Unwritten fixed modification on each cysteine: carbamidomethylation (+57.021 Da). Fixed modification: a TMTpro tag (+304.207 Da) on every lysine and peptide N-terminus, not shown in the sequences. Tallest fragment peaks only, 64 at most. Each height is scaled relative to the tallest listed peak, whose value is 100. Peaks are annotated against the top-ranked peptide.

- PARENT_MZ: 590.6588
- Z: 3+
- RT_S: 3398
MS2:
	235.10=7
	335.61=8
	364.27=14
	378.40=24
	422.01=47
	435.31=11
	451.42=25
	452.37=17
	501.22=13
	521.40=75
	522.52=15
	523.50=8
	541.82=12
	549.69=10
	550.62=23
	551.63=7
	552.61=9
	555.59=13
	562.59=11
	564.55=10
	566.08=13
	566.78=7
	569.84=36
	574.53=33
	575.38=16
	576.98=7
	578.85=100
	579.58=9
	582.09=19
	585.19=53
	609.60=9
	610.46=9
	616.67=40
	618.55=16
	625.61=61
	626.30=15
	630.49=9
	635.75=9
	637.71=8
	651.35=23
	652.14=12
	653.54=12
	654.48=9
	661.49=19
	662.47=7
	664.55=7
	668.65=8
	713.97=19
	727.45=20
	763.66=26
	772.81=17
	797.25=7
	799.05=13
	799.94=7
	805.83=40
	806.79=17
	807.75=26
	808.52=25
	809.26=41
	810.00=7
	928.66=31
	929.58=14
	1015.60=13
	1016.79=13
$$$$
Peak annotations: {"y3": 435.31, "y4": 564.55, "y5": 661.49, "y8": 928.66, "y9": 1015.60, "y10 2+": 576.98, "y11 2+": 625.61, "b2": 521.40, "b3": 618.55, "b4 2+": 378.40, "b5 2+": 422.01, "b8 2+": 555.59, "b10 2+": 668.65, "a1": 364.27, "b2 iso1": 522.52, "y5 iso1": 662.47, "y8 iso1": 929.58}
Sequences that fit:
* SEPHSPGIPEIFR [very high, 98%]
PTMs: only the fixed ones | Elemental formula: C74[13C]7H125N19[15N]2O23 | Monoisotopic mass: 1768.9433 Da | Error: +6.4 ppm | Share of listed intensity explained: 31% | Source protein: Zinc finger protein 280C (ZNF280C, Q8ND82) | Location: 76-88 | Protein's organism: Homo sapiens | Order taken from the database: S1-E2, P6-I8, I11-R13

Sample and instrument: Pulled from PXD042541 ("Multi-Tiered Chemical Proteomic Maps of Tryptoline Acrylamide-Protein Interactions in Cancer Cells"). The sample was sourced from Homo sapiens. Sample details: strain: Ramos; material: cells. The protein sample was treated with trypsin for digestion. Tandem mass spectra were obtained by CID. The fragment scans are low resolution (about ±0.5 m/z).